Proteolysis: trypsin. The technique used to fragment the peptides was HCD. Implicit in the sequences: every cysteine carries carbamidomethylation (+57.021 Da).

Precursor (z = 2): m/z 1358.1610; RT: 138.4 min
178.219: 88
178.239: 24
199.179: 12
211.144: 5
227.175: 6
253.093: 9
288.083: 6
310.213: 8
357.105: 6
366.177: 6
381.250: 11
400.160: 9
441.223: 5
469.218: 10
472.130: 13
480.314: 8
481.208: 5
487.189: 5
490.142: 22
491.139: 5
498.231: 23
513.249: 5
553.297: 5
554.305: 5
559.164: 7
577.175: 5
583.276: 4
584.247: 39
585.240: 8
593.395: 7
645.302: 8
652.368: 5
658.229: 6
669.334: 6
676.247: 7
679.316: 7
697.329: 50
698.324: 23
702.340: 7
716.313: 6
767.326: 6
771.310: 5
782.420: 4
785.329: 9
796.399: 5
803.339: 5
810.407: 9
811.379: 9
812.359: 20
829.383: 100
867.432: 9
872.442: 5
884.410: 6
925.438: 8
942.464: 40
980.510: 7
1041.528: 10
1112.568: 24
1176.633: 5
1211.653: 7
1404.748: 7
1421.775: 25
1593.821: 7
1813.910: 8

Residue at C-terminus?
Asparagine (N)

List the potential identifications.
LLSDDGDSVGYGDPLVAVLPSFHDIN
Match probability: 99%

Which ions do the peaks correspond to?
498.231,y4
645.302,y5 +F
829.383,y7 +PS
942.464,y8 +L
1041.528,y9 +V
1112.568,y10 +A
1211.653,y11 +V
1421.775,y13 +PL
1593.821,y15 +GD
1813.910,y17 +GY
227.175,b2 +LL
716.313,b7
803.339,b8 +S
481.208,y4-NH3
811.379,y7-H2O
812.359,y7-NH3
925.438,y8-NH3
1404.748,y13-NH3
583.276,b6-H2O
785.329,b8-H2O
199.179,a2
211.144,PL internal
253.093,HD internal
288.083,DDG internal
310.213,PLV internal
366.177,HDI internal
381.250,PLVA internal
400.160,FHD internal
469.218,PSFH internal
480.314,PLVAV internal
487.189,SFHD internal
584.247,PSFHD internal
697.329,PSFHDI internal

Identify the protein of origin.
tRNA (guanine(37)-N1)-methyltransferase (AT9943_LOCUS13765, A0A7G2ERT9), residues 743 to 768; number of other genes with the same peptide: 2.

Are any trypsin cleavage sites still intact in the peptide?
No missed sites.